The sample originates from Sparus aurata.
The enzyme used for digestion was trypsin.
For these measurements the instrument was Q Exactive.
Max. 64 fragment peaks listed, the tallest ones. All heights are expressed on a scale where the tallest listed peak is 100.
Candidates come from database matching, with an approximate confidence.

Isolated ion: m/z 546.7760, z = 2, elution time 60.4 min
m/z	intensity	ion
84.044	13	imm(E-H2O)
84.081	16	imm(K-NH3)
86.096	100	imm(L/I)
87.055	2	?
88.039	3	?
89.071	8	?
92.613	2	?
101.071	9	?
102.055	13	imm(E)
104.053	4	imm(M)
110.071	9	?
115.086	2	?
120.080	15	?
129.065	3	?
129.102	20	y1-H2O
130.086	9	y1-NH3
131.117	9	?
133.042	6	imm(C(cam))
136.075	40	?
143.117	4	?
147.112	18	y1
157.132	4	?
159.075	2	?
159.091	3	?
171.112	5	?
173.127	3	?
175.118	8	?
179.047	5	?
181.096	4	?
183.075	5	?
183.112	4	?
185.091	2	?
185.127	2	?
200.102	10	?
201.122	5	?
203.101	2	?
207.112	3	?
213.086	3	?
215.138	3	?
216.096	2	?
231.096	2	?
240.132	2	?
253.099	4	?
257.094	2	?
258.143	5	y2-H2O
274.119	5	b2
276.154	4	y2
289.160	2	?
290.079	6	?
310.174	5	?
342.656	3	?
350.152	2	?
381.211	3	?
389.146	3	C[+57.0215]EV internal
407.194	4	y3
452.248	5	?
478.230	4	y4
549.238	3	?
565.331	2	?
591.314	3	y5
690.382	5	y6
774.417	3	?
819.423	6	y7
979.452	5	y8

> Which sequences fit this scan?
IC[+57.0215]EVLAMEK
Est. probability: 99%